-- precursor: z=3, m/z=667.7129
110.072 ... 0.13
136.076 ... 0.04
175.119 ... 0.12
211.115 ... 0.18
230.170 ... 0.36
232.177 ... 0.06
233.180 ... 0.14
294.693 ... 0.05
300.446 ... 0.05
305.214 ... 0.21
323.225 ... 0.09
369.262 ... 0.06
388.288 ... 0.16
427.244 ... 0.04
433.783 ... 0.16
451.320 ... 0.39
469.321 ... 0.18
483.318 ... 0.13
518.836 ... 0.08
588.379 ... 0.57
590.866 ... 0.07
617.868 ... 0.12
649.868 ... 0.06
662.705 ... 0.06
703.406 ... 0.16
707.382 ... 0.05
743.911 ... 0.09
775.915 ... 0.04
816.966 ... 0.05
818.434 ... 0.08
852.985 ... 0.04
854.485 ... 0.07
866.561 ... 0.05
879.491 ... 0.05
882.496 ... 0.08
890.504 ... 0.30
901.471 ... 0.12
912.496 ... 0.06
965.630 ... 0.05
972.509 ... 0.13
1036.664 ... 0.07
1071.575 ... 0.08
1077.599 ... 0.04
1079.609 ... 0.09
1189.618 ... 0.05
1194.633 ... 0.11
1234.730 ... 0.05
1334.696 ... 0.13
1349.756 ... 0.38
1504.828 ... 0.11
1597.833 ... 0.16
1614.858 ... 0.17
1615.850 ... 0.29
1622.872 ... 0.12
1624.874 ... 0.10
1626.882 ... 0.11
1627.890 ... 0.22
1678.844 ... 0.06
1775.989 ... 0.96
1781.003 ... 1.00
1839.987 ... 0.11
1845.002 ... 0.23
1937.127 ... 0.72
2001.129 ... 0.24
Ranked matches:
1. [+304.2071]-K[+304.2071]EVAM[+15.9949]DDHK[+304.2071] (confidence 98%)
Monoisotopic mass: 2000.1182 Da
Error: -0.7 ppm
Matched intensity: 32%
Bond coverage: 8 of 8
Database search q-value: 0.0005
Precursor neutral mass: 2000.117 Da
Residues the ladder does not order: none
Fragment assignments:
110.072  imm H
294.693  y2++
305.214  cleaved tag
369.262  b1++
433.783  b2++
451.320  y1
483.318  b3++
518.836  b4++
588.379  y2
649.868  b6++
703.406  y3
707.382  b7++
775.915  b8++
818.434  y4
866.561  b2
901.471  y5-CH4SO
965.630  b3
972.509  y6-CH4SO
1036.664  b4
1071.575  y7-CH4SO
1234.730  b6-CH4SO
1349.756  b7-CH4SO
2001.129  prec

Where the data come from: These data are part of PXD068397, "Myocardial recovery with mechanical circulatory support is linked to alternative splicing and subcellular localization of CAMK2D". Species sampled: Homo sapiens. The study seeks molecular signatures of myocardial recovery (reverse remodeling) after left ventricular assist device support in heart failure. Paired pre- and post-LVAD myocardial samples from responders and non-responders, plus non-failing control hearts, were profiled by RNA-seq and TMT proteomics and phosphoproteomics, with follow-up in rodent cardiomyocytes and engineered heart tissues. The digesting enzyme was trypsin. For these measurements the instrument was Q Exactive HF-X. Fragment m/z values are singly charged equivalents where a charge could be assigned, and as recorded otherwise.